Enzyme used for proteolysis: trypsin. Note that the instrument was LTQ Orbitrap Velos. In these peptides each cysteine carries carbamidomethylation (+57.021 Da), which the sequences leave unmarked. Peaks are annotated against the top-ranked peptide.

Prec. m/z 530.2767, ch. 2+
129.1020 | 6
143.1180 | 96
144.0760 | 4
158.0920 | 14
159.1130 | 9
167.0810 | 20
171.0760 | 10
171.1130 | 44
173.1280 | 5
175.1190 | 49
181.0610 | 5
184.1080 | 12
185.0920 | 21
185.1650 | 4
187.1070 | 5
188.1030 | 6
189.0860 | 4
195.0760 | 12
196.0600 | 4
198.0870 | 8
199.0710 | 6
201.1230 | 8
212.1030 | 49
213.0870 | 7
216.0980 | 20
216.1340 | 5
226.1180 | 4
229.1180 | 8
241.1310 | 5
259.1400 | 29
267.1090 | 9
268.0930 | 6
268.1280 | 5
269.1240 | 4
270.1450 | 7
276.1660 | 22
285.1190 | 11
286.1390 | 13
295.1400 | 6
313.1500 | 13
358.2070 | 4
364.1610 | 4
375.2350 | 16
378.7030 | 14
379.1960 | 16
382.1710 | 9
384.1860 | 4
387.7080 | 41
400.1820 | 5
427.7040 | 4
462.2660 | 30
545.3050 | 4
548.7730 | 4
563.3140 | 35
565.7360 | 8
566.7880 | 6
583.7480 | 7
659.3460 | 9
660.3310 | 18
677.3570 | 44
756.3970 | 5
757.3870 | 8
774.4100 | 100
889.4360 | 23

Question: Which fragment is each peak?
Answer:
y1 175.1190
y2 276.1660
y3 375.2350
y4 462.2660
y5 563.3140
y6 677.3570
y7 774.4100
y7^2+ 387.7080
y8 889.4360
b2 171.1130
b3 286.1390
y1-17 158.0920
y2-17 259.1400
y3-17 358.2070
y5-18 545.3050
y6-18 659.3460
y6-17 660.3310
y7-18 756.3970
y7-17 757.3870
y7-18^2+ 378.7030
y7-17^2+ 379.1960
b3-18 268.1280
a2 143.1180
int SV-28 159.1130
int TS-18 171.0760
int VT-28 173.1280
int PN-28 184.1080
int DP-28 185.0920
int SV 187.1070
int NT-28 188.1030
int TS 189.0860
int NT-18 198.0870
int VT 201.1230
int PN 212.1030
int DP 213.0870
int NT 216.0980
int LD 229.1180
int PNT-18 295.1400
int PNT 313.1500
int PNTS 400.1820

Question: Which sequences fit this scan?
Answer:
1. GLDPNTSVTR 0.99

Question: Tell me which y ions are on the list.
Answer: y1, y2, y3, y4, y5, y6, y7 and y8.